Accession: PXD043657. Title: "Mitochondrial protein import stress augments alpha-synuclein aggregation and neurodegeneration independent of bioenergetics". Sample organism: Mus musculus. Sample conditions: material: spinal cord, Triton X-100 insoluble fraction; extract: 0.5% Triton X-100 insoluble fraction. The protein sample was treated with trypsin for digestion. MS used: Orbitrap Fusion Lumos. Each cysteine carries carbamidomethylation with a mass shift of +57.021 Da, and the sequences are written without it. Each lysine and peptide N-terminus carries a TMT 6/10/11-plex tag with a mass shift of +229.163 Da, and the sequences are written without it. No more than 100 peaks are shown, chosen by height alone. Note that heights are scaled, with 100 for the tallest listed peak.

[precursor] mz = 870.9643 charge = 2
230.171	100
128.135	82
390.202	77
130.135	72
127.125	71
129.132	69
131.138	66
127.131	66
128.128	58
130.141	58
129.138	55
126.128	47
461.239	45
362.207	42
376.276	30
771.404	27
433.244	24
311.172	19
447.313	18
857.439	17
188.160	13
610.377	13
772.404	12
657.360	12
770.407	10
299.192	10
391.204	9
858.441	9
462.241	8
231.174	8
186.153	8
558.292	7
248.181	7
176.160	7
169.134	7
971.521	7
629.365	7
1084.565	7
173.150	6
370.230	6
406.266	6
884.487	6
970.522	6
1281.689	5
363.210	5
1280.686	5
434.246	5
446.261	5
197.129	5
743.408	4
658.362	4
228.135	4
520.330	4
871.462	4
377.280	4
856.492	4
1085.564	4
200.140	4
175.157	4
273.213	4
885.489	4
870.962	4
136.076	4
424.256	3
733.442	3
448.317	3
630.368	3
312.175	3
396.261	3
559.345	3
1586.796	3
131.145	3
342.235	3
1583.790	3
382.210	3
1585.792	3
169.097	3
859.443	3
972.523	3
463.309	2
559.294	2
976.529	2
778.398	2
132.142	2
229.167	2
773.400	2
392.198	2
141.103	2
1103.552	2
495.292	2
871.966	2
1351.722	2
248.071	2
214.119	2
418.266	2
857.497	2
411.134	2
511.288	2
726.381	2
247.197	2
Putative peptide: CAPVNISCYAK
Confidence in the match: high, 99%
Alternatives: none found
Molecular formula: C70[13C]8H127N17[15N]2O21S2; Calculated monoisotopic mass: 1739.9104 Da; Precursor error: +2.1 ppm; Matched intensity: 91%; Bond coverage: 10 of 10; Species: Mus musculus; Precursor neutral mass: 1739.914 Da; Residues whose order the peaks leave open: none
Annotation:
y1 376.276
y2 447.313
y3 610.377
y4 770.407
y5 857.439
y6 970.522
y7 1084.565
y9 1280.686
y10 1351.722
b1 390.202
b2 461.239
b3 558.292
b4 657.360
b5 771.404
b6 884.487
b7 971.521
a1 362.207
a2 433.244
a4 629.365
a5 743.408
a6 856.492
precursor(2+) 870.962
internal AP-CO 141.103
internal AP 169.097
internal PV-CO 169.134
internal PV 197.129
internal NI-CO 200.140
internal VN 214.119
internal NI 228.135
internal SC 248.071
internal PVN 311.172
internal APVN 382.210
internal SCY 411.134
internal PVNI 424.256
internal PVNIS 511.288
imm Y 136.076
cleaved tag 230.171
reporter ion 126.128
reporter ion 127.125
reporter ion 127.131
reporter ion 128.128
reporter ion 128.135
reporter ion 129.132
reporter ion 129.138
reporter ion 130.135
reporter ion 130.141
reporter ion 131.138
reporter ion 131.145
reporter ion 13C 132.142
cleaved tag 13C 231.174
internal PVN 13C 312.175
a1 13C 363.210
y1 13C 377.280
b1 13C 391.204
a2 13C 434.246
y2 13C 448.317
b2 13C 462.241
b3 13C 559.294
a4 13C 630.368
b4 13C 658.362
b5 13C 772.404
a6 13C 857.497
y5 13C 858.441
y5 13C2 859.443
precursor(2+) 13C 871.462
precursor(2+) 13C2 871.966
b6 13C 885.489
b7 13C 972.523
y7 13C 1085.564
y9 13C 1281.689